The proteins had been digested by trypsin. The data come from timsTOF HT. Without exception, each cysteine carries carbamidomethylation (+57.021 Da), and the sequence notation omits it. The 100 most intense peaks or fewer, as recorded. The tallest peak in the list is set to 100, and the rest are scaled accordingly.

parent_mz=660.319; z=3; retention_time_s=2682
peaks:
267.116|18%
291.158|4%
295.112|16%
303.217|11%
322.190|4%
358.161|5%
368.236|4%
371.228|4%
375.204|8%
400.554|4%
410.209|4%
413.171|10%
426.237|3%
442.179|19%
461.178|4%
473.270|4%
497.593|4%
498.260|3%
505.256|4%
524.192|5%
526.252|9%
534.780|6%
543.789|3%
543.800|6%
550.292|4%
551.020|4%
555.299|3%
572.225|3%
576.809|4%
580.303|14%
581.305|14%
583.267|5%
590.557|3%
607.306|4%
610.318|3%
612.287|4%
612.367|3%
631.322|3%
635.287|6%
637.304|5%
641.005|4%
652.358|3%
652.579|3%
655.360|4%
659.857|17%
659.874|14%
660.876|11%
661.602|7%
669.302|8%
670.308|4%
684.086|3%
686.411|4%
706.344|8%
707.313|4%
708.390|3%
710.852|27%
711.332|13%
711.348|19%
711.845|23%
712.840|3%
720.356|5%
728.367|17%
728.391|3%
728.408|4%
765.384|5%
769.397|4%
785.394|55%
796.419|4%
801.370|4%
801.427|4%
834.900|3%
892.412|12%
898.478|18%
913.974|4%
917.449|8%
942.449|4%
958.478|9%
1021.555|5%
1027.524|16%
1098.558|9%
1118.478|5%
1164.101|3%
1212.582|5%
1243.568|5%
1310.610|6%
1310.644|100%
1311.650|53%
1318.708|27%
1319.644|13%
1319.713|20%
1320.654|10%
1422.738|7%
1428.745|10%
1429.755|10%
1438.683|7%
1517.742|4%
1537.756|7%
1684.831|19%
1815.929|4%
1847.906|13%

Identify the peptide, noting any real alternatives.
{"MYFVQPDAEIGFYDKR": "99%"}

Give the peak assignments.
303.217,y2
291.158,y4²⁺
728.367,y5
785.394,y6
898.478,y7
1027.524,y8
1098.558,y9
607.306,y10²⁺
1310.644,y11
1438.683,y12
1537.756,y13
769.397,y13²⁺
1684.831,y14
1847.906,y15
295.112,b2
442.179,b3
669.302,b5
711.332,y5-NH3
505.256,y8-H2O²⁺
710.852,y12-H2O²⁺
267.116,a2
375.204,int(FVQ)
410.209,int(YFV)
526.252,int(PDAEI)
670.308,b5 M+1
711.348,y12-H2O²⁺ M+1
711.845,y12-H2O²⁺ M+2
1311.650,y11 M+1

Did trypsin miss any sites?
Missed after K15; count 1.